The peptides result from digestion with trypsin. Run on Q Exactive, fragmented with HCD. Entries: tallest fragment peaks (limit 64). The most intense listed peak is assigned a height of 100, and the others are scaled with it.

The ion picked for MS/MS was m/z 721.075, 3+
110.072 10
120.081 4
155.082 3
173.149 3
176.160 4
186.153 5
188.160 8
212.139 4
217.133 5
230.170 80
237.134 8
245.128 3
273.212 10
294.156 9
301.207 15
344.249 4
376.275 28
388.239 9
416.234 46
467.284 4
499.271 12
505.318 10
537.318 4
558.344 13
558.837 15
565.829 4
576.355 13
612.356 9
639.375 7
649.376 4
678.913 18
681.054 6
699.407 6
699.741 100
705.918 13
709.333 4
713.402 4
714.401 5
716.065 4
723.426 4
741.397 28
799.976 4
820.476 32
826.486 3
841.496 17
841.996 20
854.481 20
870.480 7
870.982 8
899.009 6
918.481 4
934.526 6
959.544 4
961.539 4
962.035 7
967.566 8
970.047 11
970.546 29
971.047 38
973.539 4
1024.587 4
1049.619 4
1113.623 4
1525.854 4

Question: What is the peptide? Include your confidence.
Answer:
* (tmt)-ADM(ox)IELLGPRPFAEK(tmt)	0.99

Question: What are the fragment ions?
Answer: 376.275 [y1], 505.318 [y2], 576.355 [y3], 723.426 [y4], 820.476 [y5], 537.318 [y7++], 565.829 [y8++], 678.913 [y10++], 799.976 [y12++], 301.207 [b1], 416.234 [b2], 918.481 [b6], 558.344 [y3-H2O], 959.544 [y6-NH3], 1113.623 [y8-NH3], 499.271 [b3-CH4SO], 612.356 [b4-CH4SO], 741.397 [b5-CH4SO], 854.481 [b6-CH4SO], 967.566 [b7-CH4SO], 1024.587 [b8-CH4SO], 273.212 [a1], 388.239 [a2], 699.741 [prec-CH4SO+++], 120.081 [Imm-F], 230.170 [whole tag]

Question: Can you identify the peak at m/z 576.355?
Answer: Ion: y3. m/z: 576.355. Corresponds to the last 3 residues (AEK), charge 1+.